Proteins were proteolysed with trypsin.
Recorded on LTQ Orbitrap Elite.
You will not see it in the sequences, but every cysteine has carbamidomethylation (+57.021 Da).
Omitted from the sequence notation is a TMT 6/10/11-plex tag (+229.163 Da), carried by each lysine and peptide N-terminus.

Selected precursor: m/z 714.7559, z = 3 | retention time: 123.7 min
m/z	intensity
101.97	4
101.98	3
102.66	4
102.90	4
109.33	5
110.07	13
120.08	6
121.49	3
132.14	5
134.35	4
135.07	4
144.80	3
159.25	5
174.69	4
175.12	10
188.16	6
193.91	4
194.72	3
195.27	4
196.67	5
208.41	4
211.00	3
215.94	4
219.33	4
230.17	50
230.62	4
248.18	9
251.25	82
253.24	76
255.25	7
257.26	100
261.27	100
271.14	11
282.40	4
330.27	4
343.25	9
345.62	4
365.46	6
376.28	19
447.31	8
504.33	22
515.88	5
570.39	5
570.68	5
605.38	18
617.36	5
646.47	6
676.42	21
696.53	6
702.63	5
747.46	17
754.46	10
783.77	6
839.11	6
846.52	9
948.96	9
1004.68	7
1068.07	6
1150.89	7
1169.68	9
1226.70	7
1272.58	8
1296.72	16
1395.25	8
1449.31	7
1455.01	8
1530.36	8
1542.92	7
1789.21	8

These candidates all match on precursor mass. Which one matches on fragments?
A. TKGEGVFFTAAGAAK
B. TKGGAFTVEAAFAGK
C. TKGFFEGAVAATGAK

Select C (TKGFFEGAVAATGAK). b and y ions matched in the spectrum: 2 for A, 2 for B and 8 for C.

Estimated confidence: confident
Fragment matches: 120.08 (imm. F), 230.17 (intact tag), 376.28 (y1), 447.31 (y2), 504.33 (y3), 605.38 (y4), 676.42 (y5), 747.46 (y6), 846.52 (y7), 1296.72 (b8)